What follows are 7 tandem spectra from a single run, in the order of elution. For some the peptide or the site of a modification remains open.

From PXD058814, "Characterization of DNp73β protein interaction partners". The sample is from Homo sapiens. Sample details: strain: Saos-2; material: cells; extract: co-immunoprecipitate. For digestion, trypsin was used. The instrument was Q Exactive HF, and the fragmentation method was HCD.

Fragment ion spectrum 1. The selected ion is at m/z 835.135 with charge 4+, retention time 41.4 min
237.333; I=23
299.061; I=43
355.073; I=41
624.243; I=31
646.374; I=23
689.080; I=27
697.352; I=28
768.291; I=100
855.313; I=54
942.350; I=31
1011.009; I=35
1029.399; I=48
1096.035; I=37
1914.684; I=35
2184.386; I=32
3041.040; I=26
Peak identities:
- 624.243: y5
- 768.291: y7
- 855.313: y8
- 942.350: y9
- 1029.399: y10
- 1096.035: b21-NH3++
Candidate peptides: {"PVSTSLHQDGSQERPVSLTSTTSSSGSSC(cam)DSR": "tentative"}

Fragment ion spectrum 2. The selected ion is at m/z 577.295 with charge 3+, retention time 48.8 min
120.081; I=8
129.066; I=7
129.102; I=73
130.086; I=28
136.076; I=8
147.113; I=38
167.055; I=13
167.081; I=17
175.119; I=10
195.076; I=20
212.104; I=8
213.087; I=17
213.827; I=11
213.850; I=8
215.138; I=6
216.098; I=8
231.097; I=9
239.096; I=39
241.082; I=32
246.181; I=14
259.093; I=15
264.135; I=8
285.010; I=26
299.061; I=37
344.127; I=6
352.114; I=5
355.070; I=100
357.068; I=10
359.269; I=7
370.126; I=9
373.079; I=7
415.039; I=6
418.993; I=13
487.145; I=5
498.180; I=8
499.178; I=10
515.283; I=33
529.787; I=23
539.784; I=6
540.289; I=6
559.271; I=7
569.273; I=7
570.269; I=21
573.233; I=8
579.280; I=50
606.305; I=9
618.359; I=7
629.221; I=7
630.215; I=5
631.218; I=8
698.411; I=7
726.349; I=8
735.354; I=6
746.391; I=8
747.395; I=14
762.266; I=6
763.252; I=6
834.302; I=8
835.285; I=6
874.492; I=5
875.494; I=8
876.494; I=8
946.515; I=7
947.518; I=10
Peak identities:
- 147.113: y1
- 259.093: b2
- 579.280: b10++
- 129.102: y1-H2O
- 130.086: y1-NH3
- 241.082: b2-H2O
- 370.126: b3-H2O
- 570.269: b10-H2O++
- 231.097: a2
Candidate peptides: {"EEEARLVESNNAQIK": "tentative"}

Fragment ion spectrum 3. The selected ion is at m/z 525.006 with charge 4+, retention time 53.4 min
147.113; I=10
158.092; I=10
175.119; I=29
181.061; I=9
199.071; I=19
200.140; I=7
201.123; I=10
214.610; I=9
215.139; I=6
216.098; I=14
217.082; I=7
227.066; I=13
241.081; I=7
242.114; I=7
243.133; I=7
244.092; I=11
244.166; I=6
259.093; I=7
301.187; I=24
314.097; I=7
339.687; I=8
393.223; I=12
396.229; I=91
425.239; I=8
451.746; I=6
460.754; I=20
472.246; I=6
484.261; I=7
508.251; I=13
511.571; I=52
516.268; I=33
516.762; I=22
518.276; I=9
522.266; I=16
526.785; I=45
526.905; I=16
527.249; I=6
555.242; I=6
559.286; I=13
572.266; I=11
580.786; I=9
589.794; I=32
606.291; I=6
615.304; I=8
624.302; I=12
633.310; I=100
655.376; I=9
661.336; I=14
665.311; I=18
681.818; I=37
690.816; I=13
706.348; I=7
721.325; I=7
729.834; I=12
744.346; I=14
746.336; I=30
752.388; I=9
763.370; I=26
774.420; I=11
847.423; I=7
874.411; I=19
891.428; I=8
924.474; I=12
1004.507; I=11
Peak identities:
- 175.119: y1
- 484.261: y4
- 615.304: y5
- 744.346: y6
- 472.246: y8++
- 665.311: y12++
- 729.834: y13++
- 924.474: b10
- 721.325: y13-NH3++
- 508.251: b6-H2O
- 158.092: a2
Candidate peptides: {"QGGSPVIEGVDDAKEMAHTR": "good"}

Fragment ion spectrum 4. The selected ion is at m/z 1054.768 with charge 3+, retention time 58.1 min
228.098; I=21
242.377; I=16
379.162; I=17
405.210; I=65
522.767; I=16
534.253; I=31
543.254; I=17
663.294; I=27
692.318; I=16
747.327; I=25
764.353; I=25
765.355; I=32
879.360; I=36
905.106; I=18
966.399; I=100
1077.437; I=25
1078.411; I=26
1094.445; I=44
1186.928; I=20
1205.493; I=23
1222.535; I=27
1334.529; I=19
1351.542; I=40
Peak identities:
- 405.210: y4
- 534.253: y5
- 663.294: y6
- 764.353: y7
- 879.360: y8
- 966.399: y9
- 1094.445: y10
- 1222.535: y11
- 1351.542: y12
- 765.355: b7
- 747.327: y7-NH3
- 1077.437: y10-NH3
- 1205.493: y11-NH3
- 1334.529: y12-NH3
- 228.098: b3-H2O
Candidate peptides: {"STGVSFWTQDSDENEQEQQSDTEEGSNK": "good"}

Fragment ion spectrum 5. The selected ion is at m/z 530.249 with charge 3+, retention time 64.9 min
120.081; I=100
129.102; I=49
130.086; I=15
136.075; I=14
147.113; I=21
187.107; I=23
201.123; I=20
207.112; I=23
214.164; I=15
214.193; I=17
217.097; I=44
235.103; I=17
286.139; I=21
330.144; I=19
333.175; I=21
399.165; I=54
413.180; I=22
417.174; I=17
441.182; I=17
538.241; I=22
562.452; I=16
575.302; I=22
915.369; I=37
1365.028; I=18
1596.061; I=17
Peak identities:
- 147.113: y1
- 333.175: y3
- 575.302: y5
- 538.241: b4
- 915.369: b7
- 129.102: y1-H2O
- 130.086: y1-NH3
- 187.107: y2-NH3
- 120.081: imm(F)
- 136.075: imm(Y)
Candidate peptides: {"RMYSFDDVLEEGK": "good"}

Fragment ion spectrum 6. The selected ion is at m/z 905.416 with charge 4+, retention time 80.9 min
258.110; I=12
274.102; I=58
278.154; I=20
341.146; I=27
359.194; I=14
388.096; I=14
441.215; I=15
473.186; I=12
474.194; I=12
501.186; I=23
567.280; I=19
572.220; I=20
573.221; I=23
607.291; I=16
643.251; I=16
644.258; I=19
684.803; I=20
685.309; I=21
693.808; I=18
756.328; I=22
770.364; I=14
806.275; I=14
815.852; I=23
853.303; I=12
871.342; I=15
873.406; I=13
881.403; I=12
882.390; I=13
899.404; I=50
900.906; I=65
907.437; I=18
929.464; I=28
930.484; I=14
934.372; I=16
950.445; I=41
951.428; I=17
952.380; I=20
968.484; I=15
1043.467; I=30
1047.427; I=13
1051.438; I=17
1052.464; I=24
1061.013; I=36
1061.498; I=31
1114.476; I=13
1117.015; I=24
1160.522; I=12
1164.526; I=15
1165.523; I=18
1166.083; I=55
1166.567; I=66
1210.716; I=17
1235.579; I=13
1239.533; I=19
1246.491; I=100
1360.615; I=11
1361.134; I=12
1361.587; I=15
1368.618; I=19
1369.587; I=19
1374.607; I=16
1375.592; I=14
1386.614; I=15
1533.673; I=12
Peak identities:
- 278.154: y2
- 441.215: y3
- 756.328: y6
- 871.342: y7
- 1246.491: y10
- 1374.607: y11
- 815.852: y14++
- 900.906: y16++
- 950.445: y17++
- 1043.467: y18++
- 1117.015: y19++
- 1360.615: y23++
- 770.364: b7
- 899.404: b8
- 1239.533: b11
- 1386.614: b12
- 1533.673: b13
- 567.280: b5-NH3
- 881.403: b8-H2O
- 882.390: b8-NH3
- 1368.618: b12-H2O
- 1369.587: b12-NH3
- 341.146: internal PEN
Candidate peptides: {"QVINEGEEPENFFWVGIGAQKPYDDDAEYMK": "good"}

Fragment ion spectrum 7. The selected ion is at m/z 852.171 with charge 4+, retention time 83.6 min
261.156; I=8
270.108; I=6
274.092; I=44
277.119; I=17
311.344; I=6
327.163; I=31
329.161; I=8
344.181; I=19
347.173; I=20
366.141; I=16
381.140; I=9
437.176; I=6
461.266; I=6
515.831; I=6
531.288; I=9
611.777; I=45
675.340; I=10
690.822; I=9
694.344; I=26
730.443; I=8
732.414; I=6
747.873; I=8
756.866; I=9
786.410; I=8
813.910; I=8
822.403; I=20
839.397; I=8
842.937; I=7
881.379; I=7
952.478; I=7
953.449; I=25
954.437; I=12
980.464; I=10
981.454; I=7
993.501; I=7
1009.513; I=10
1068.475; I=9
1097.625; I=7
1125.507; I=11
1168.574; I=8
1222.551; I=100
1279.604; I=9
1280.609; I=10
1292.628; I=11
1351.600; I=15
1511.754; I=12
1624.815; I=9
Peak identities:
- 531.288: y4
- 694.344: y5
- 822.403: y6
- 953.449: y7
- 1068.475: y8
- 1125.507: y9
- 1222.551: y10
- 611.777: y10++
- 1351.600: y11
- 344.181: b3
- 786.410: b7
- 1511.754: b13
- 1624.815: b14
- 1292.628: b23++
- 270.108: internal PGD
- 277.119: internal FE
Candidate peptides: {"TELLTLDPHNVDYLLGLFEPGDMQYELNR": "good"}